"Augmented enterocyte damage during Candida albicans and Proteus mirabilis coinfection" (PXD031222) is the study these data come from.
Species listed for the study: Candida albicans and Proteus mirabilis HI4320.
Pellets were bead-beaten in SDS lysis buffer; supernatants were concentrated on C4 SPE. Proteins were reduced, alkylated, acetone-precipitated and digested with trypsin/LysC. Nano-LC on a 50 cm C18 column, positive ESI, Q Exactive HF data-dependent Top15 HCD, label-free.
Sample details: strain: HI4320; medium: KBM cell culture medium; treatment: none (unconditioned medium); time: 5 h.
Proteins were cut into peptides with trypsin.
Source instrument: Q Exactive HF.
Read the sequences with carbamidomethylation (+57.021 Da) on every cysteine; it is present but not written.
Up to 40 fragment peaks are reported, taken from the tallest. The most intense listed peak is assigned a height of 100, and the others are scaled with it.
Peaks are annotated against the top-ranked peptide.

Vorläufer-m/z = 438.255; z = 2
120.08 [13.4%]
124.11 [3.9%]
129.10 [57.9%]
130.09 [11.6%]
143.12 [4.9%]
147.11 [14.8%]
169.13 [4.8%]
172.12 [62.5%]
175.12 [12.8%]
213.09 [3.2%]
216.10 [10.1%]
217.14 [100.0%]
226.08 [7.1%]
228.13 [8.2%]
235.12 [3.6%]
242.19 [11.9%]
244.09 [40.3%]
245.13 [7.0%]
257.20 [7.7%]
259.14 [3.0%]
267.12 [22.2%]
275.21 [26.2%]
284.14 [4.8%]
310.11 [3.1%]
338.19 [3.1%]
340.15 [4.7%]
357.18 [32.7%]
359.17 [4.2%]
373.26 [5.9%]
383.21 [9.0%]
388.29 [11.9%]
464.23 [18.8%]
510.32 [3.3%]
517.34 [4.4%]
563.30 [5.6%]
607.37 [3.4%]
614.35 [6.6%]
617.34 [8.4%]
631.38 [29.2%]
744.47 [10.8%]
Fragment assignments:
129.10  y1-H2O
130.09  y1-NH3
147.11  y1
217.14  a2
245.13  b2
257.20  y2-H2O
275.21  y2
357.18  internal INE
359.17  b3
388.29  y3
517.34  y4
614.35  y5-NH3
631.38  y5
744.47  y6
Peptide call: MINEIKK (confidence 99%)
Monoisotopic mass: 874.4946 Da; Share of listed intensity explained: 54%; Bonds covered: 6 of 6; From protein: Ribosome-recycling factor (frr, B4F2D0); Precursor neutral mass: 874.495 Da
Likely also present: HGDHNHTPDEPHVVR (4+), giving y1 175.12, b3 310.11, y3 373.26, y4 510.32, y5 607.37